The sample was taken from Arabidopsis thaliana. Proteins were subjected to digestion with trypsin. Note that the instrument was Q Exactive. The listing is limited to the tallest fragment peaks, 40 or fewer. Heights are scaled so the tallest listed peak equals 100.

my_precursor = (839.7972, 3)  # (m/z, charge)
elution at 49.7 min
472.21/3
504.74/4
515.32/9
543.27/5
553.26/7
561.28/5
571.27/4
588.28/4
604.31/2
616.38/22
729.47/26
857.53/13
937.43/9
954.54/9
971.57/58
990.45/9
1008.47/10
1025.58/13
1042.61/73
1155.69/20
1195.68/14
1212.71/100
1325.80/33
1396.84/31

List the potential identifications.
ATTESVYNAALALGIANQLTNILR
Reliability: 0.99

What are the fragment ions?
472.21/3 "b5-18"
504.74/4 "none"
515.32/9 "none"
543.27/5 "none"
553.26/7 "none"
561.28/5 "none"
571.27/4 "none"
588.28/4 "none"
604.31/2 "none"
616.38/22 "y5"
729.47/26 "y6"
857.53/13 "y7"
937.43/9 "b9"
954.54/9 "y8-17"
971.57/58 "y8"
990.45/9 "b10-18"
1008.47/10 "b10"
1025.58/13 "y9-17"
1042.61/73 "y9"
1155.69/20 "y10"
1195.68/14 "none"
1212.71/100 "y11"
1325.80/33 "y12"
1396.84/31 "y13"

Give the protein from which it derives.
Phytoene synthase 1, chloroplastic (PSY1, P37271), residues 274 to 297; it is shared, with other genes numbering 4.

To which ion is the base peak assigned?
The identity of the m/z 1212.71 peak is y11: the last 11 residues (GIANQLTNILR), charge 1+.

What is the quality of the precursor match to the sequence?
Calculation gives m/z 839.7939, hence an error of +3.9 ppm.